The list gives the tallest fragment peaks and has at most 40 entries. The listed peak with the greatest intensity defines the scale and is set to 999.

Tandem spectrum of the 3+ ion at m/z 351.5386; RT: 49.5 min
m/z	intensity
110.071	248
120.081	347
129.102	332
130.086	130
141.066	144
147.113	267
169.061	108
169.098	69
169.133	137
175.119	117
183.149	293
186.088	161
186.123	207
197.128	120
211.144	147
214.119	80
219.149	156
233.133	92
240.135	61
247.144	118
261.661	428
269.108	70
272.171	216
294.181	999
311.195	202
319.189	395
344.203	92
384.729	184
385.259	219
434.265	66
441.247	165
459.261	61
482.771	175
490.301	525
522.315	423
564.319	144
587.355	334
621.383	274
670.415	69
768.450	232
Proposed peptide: ANVFVHLPR, 0.99
Modified residues: none; Elemental formula: C49H77N15O11; Calculated monoisotopic mass: 1051.5927 Da; Precursor mass error: +1.2 ppm; Intensity explained: 39%; Bond coverage: 7 of 8; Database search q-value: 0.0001; From protein: Insulin-like growth factor-binding protein complex acid labile subunit (Igfals, P35859); Location: 235-243; Organism: Rattus norvegicus
Fragment ions: 261.661 (y4++) | 522.315 (y4+) | 120.081 (immonium F) | 621.383 (y5+) | 110.071 (immonium H) | 768.450 (y6+) | 385.259 (y3+) | 272.171 (y2+) | 311.195 (y5++) | 384.729 (y6++) | 482.771 (y8-NH3++) | 186.088 (b2+) | 175.119 (y1+) | 169.061 (b2-NH3+) | 434.265 (y7++)

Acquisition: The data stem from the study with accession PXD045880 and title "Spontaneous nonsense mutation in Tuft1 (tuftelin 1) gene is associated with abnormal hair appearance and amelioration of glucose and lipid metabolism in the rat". Sampled organism(s): Rattus norvegicus. Recorded for this sample: strain: BXH6 recombinant inbred; material: liver; genotype: Tuft1 nonsense mutant. Protein digestion was performed with trypsin. Instrument: Orbitrap Exploris 480; fragmentation: HCD.